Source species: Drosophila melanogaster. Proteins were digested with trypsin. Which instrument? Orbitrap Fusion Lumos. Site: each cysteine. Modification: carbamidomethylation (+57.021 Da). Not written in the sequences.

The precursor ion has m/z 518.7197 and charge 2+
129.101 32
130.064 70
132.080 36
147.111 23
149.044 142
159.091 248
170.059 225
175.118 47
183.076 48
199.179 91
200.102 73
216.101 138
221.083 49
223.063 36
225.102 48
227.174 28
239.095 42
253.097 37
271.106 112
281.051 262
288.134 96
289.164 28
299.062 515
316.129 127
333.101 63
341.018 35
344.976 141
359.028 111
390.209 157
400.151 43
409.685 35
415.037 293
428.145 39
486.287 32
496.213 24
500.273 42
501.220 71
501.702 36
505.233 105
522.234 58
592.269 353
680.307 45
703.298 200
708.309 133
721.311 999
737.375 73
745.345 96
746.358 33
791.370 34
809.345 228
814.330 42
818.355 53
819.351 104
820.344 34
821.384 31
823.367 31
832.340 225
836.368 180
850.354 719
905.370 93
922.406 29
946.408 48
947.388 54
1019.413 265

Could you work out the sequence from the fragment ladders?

The precursor ion (m/z 518.7197, charge 2+) has a neutral mass of 1035.425 Da.

With water plus a proton (19.018) as the starting point, the y ladder from the C-terminus reads:
y1 175.118: +156.100 = R
y2 289.164: +114.046 = N
y3 390.209: +101.045 = T
y4 505.233: +115.024 = D
y5 592.269: +87.036 = S
y6 721.311: +129.042 = E
y7 850.354: +129.043 = E
From the final y ion to the whole peptide (MH+): 186.08 = W

Peptide match WEESDTNR; calc. mass 1035.426 Da.

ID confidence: 0.99
Fragment matches: 159.091 immonium W, 175.118 y1, 288.134 a2, 289.164 y2, 316.129 b2, 390.209 y3, 505.233 y4, 592.269 y5, 703.298 y6-H2O, 721.311 y6, 832.340 y7-H2O, 850.354 y7